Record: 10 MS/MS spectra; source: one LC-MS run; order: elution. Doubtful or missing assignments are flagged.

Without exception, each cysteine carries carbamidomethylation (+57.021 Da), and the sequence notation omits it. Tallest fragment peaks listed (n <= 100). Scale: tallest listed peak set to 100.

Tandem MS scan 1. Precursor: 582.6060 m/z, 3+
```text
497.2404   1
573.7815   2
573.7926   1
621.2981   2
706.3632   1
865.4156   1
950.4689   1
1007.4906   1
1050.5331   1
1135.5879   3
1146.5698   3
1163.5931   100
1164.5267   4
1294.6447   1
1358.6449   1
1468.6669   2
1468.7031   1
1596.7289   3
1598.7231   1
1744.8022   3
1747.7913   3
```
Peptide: MQQKEDDHLAQM[Oxidation]QK 0.60
Marked peaks:
| m/z | ion |
|---|---|
| 621.2981 | y5 |
| 1358.6449 | y11 |
| 1294.6447 | y11-CH4SO |
| 1468.6669 | y12-H2O |
| 1596.7289 | y13-H2O |

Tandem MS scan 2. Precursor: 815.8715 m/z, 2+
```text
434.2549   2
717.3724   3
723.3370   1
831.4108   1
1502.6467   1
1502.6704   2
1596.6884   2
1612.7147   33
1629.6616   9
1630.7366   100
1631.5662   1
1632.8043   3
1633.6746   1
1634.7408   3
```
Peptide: QGGGSGGGNQNPADMRK 0.90
Marked peaks:
| m/z | ion |
|---|---|
| 434.2549 | y3 |
| 717.3724 | y6 |
| 831.4108 | y7 |
| 723.3370 | y15++ |
| 1502.6704 | y16 |
| 1630.7366 | parent |

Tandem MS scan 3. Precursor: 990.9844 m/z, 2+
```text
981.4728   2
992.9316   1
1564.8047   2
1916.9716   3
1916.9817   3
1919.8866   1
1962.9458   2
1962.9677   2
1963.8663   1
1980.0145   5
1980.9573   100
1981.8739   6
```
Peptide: TEADEAKKSALM[Oxidation]AESQQK 0.60
Marked peaks:
| m/z | ion |
|---|---|
| 1564.8047 | y14 |
| 1980.9573 | parent |

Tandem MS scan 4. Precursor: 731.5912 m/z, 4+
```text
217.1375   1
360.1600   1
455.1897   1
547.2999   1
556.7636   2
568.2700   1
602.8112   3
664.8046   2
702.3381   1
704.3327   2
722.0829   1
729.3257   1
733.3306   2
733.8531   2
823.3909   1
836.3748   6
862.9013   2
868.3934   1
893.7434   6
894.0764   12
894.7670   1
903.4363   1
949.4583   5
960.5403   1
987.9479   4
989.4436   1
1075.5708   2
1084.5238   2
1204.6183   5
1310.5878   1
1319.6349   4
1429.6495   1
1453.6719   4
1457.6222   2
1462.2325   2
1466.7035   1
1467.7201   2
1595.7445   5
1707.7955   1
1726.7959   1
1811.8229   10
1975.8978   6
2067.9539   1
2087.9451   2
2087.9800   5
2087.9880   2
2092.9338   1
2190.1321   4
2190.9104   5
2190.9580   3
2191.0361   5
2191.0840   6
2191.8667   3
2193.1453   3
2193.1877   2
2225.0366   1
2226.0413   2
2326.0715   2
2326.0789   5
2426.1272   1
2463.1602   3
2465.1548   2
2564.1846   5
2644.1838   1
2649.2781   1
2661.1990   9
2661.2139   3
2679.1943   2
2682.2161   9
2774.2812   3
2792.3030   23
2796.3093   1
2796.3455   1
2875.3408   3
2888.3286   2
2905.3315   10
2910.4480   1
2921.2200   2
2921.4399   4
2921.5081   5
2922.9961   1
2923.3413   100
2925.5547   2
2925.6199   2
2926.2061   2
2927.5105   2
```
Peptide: MIDTHTHLYSEEFDEDRKEMIQR 0.99
Marked peaks:
| m/z | ion |
|---|---|
| 547.2999 | y4 |
| 960.5403 | y7 |
| 1075.5708 | y8 |
| 1204.6183 | y9 |
| 602.8112 | y9++ |
| 1319.6349 | y10 |
| 1466.7035 | y11 |
| 733.8531 | y11++ |
| 1595.7445 | y12 |
| 862.9013 | y13++ |
| 1811.8229 | y14 |
| 987.9479 | y15++ |
| 2087.9800 | y16 |
| 2225.0366 | y17 |
| 2326.0789 | y18 |
| 2463.1602 | y19 |
| 2564.1846 | y20 |
| 2679.1943 | y21 |
| 893.7434 | y21+++ |
| 2792.3030 | y22 |
| 360.1600 | b3 |
| 836.3748 | b7 |
| 949.4583 | b8 |
| 556.7636 | b9++ |
| 664.8046 | b11++ |
| 1457.6222 | b12 |
| 729.3257 | b12++ |
| 2661.1990 | y21-H2O |
| 2774.2812 | y22-H2O |
| 1310.5878 | b11-H2O |
| 217.1375 | a2 |
| 1429.6495 | a12 |
| 2923.3413 | parent |
| 455.1897 | internal-DTHT |
| 894.0764 | y21+++ M+1 |
| 2226.0413 | y17 M+1 |

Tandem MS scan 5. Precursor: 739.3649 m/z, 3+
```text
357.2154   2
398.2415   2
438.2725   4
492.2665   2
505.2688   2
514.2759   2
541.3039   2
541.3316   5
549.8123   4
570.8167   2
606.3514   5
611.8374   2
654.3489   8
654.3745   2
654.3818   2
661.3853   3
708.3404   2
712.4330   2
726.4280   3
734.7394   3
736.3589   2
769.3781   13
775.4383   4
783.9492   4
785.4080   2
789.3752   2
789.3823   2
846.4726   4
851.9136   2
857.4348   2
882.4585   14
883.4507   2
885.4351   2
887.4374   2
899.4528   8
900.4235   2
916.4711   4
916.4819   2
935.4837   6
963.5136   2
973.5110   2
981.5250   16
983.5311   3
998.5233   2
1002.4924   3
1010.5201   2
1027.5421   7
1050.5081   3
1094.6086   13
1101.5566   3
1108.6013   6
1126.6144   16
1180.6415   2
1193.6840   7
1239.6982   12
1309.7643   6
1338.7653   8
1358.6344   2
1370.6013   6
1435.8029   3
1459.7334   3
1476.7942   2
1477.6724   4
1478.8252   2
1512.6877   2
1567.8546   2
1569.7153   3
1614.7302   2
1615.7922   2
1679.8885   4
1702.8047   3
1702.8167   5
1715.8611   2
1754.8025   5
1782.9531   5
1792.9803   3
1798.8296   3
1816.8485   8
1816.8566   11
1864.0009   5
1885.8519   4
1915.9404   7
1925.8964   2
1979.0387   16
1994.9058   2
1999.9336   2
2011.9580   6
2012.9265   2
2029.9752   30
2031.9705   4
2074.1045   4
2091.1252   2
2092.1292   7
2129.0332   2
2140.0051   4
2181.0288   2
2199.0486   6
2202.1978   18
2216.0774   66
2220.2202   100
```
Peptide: SVNVNSKEEMDHAAELMIAK 0.99
Marked peaks:
| m/z | ion |
|---|---|
| 775.4383 | y7 |
| 846.4726 | y8 |
| 983.5311 | y9 |
| 492.2665 | y9++ |
| 1358.6344 | y12 |
| 1615.7922 | y14 |
| 1702.8167 | y15 |
| 851.9136 | y15++ |
| 1816.8566 | y16 |
| 1915.9404 | y17 |
| 2029.9752 | y18 |
| 2129.0332 | y19 |
| 1370.6013 | b12 |
| 1512.6877 | b14 |
| 1754.8025 | b16 |
| 1885.8519 | b17 |
| 1798.8296 | y16-H2O |
| 900.4235 | y16-NH3++ |
| 2011.9580 | y18-H2O |
| 2012.9265 | y18-NH3 |
| 2216.0774 | parent |

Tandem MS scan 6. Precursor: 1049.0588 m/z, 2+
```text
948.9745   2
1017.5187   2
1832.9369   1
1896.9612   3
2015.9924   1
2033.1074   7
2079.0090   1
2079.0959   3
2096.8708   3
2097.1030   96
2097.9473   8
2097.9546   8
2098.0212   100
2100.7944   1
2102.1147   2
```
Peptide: IIADEKTDEVLGM[Oxidation]HIIGAR 0.60
Marked peaks:
| m/z | ion |
|---|---|
| 2097.1030 | parent |

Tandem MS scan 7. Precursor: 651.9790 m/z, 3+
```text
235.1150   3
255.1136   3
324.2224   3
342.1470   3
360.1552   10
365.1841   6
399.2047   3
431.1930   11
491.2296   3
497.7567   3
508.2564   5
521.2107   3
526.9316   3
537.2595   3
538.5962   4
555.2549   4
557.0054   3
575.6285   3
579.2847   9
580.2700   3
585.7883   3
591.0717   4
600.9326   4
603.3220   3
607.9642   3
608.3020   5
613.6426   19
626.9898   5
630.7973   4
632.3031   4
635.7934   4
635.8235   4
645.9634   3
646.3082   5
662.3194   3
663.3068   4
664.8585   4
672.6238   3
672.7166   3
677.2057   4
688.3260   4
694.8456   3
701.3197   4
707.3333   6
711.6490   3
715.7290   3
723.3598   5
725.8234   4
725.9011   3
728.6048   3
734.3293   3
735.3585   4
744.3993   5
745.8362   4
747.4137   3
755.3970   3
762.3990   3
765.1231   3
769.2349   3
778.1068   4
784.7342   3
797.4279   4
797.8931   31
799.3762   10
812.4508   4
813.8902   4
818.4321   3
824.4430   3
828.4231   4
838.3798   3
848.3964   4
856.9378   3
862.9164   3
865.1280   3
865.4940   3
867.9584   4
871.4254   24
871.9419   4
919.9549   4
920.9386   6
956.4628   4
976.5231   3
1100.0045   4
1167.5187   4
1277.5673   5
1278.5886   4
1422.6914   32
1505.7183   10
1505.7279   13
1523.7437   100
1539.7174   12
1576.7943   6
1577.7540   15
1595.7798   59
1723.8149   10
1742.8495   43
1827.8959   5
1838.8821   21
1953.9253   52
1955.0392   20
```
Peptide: DPFATVRPMMTQDVMSK 0.98
Marked peaks:
| m/z | ion |
|---|---|
| 365.1841 | y3 |
| 579.2847 | y5 |
| 707.3333 | y6 |
| 1167.5187 | y10 |
| 662.3194 | y11++ |
| 1422.6914 | y12 |
| 1523.7437 | y13 |
| 797.8931 | y14++ |
| 871.4254 | y15++ |
| 1838.8821 | y16 |
| 919.9549 | y16++ |
| 360.1552 | b3 |
| 431.1930 | b4 |
| 508.2564 | b9++ |
| 688.3260 | b12++ |
| 745.8362 | b13++ |
| 1505.7279 | y13-H2O |
| 1576.7943 | y14-H2O |
| 1577.7540 | y14-NH3 |
| 1723.8149 | y15-H2O |
| 862.9164 | y15-NH3++ |
| 342.1470 | b3-H2O |
| 645.9634 | parent-H2O+++ |
| 646.3082 | parent-NH3+++ |
| 1953.9253 | parent |

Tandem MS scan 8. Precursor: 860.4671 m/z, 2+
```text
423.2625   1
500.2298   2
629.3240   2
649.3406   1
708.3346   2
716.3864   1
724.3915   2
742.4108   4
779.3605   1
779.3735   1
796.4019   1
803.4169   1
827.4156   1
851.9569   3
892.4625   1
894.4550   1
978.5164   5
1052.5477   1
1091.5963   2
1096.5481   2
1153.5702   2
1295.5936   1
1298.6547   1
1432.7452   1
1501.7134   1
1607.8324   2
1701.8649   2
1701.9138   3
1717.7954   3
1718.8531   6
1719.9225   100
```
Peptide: LSNGEKLPTLEDYLK 0.60
Marked peaks:
| m/z | ion |
|---|---|
| 423.2625 | y3 |
| 978.5164 | y8 |
| 1091.5963 | y9 |
| 629.3240 | b6 |
| 742.4108 | b7 |
| 649.3406 | b12++ |
| 724.3915 | b7-H2O |
| 851.9569 | parent-NH3++ |
| 1719.9225 | parent |

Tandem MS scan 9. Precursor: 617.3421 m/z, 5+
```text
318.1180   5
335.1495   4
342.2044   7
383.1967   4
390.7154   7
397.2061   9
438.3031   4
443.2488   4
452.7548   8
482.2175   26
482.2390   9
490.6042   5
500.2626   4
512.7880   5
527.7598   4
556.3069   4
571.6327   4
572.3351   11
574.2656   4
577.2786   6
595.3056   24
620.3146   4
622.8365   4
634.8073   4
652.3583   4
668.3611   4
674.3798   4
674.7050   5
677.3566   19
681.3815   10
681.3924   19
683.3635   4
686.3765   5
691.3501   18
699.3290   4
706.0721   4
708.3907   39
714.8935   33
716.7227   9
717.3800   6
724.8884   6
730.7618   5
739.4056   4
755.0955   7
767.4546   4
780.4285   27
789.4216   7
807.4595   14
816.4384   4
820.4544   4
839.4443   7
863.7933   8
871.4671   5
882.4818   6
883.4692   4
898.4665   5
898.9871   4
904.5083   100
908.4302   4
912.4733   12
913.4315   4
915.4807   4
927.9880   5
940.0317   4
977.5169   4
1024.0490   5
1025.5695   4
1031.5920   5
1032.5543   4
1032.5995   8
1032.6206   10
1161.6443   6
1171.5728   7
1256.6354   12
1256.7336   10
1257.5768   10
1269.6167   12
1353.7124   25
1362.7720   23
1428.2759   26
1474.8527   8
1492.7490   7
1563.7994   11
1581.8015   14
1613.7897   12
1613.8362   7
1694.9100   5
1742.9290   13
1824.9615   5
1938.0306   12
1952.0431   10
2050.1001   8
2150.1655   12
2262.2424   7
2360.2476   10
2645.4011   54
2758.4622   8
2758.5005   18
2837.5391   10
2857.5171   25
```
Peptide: NIPLGEVEDRKDEILSLEKPVIIFCR 0.99
Marked peaks:
| m/z | ion |
|---|---|
| 335.1495 | y2 |
| 482.2175 | y3 |
| 595.3056 | y4 |
| 708.3907 | y5 |
| 807.4595 | y6 |
| 904.5083 | y7 |
| 452.7548 | y7++ |
| 1032.5995 | y8 |
| 1161.6443 | y9 |
| 681.3815 | y11++ |
| 1474.8527 | y12 |
| 706.0721 | y17+++ |
| 2360.2476 | y19 |
| 820.4544 | y20+++ |
| 2645.4011 | y22 |
| 882.4818 | y22+++ |
| 2758.4622 | y23 |
| 1428.2759 | y24++ |
| 318.1180 | y2-NH3 |
| 691.3501 | y5-NH3 |
| 1256.7336 | y10-H2O |
| 2837.5391 | y24-H2O |
| 397.2061 | internal-PLGE |
| 443.2488 | internal-EILS |

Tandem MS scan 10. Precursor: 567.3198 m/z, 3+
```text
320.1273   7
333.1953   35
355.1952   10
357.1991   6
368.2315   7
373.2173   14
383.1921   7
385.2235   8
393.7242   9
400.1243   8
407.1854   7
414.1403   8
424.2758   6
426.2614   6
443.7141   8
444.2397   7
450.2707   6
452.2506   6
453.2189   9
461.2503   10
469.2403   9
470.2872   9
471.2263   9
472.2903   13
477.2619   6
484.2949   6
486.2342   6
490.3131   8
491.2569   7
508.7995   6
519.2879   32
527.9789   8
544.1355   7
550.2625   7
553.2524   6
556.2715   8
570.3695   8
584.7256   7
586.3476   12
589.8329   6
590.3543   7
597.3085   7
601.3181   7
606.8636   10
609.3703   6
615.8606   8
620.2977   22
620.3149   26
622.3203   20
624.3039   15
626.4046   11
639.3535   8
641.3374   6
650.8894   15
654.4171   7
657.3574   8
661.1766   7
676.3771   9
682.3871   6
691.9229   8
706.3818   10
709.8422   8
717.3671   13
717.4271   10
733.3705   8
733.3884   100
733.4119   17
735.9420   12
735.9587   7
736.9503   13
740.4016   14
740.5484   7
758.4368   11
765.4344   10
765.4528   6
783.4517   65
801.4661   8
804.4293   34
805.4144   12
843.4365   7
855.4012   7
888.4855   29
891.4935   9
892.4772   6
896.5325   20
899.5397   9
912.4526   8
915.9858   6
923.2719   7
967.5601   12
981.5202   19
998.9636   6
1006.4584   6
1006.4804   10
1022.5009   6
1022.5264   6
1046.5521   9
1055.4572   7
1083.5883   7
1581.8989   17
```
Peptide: ALKPMIELALESAWK 0.99
Marked peaks:
| m/z | ion |
|---|---|
| 333.1953 | y2 |
| 491.2569 | y4 |
| 620.2977 | y5 |
| 733.3884 | y6 |
| 804.4293 | y7 |
| 1046.5521 | y9 |
| 783.4517 | b7 |
| 896.5325 | b8 |
| 967.5601 | b9 |
| 484.2949 | b9++ |
| 765.4344 | b7-H2O |
| 357.1991 | internal-KPM |
| 471.2263 | internal-PMIE |

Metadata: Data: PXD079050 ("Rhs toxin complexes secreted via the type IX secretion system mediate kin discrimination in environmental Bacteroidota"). Sampled organism(s): Chryseobacterium nematophagum. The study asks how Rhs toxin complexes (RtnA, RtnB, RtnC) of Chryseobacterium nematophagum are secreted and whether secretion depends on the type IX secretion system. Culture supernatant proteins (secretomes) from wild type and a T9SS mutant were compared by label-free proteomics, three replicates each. Sample details: material: culture supernatant (secreted proteins); time: overnight culture; extract: TCA precipitation. Enzymatic digestion was performed using trypsin. Instrument used: timsTOF HT.